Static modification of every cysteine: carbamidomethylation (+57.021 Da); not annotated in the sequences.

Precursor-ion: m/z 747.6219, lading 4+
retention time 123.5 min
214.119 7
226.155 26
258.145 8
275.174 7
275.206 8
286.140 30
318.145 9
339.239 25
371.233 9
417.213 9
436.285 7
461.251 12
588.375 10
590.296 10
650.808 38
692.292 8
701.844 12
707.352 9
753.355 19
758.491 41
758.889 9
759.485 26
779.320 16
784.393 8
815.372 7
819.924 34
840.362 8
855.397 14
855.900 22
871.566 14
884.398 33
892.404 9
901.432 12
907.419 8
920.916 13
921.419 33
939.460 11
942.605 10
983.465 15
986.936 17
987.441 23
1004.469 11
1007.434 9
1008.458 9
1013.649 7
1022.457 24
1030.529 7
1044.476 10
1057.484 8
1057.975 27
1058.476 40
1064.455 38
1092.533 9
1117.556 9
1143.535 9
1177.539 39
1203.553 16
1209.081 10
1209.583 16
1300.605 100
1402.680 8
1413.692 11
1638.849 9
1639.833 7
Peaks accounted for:
y2 +QK: 275.17
y3 +W: 461.25
y4 +E: 590.30
y5 +Y: 753.36
y6 +M: 884.40
y7 +V: 983.47
y9 +GY: 1203.55
y10 +P: 1300.61
y10 2+: 650.81
y11 +L: 1413.69
y11 2+: 707.35
y13 +PK: 1638.85
y13 2+: 819.92
y20 2+: 1209.08
y23 3+ +GDI: 901.43
y2-NH3: 258.15
internal LGD: 286.14
internal PGY: 318.15
internal PKL: 339.24
internal PGYV: 417.21
y20 2+ M+1: 1209.58
Candidate: TALGDISFDEKGDPKLPGYVMYEWQK [90%]
Modifications: none
Formula: C137H203N31O42S
Calculated monoisotopic mass: 2986.4423 Da
Intensity explained: 40%
Measured neutral mass: 2986.458 Da

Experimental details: enzyme=trypsin. The peptides were measured on Q Exactive.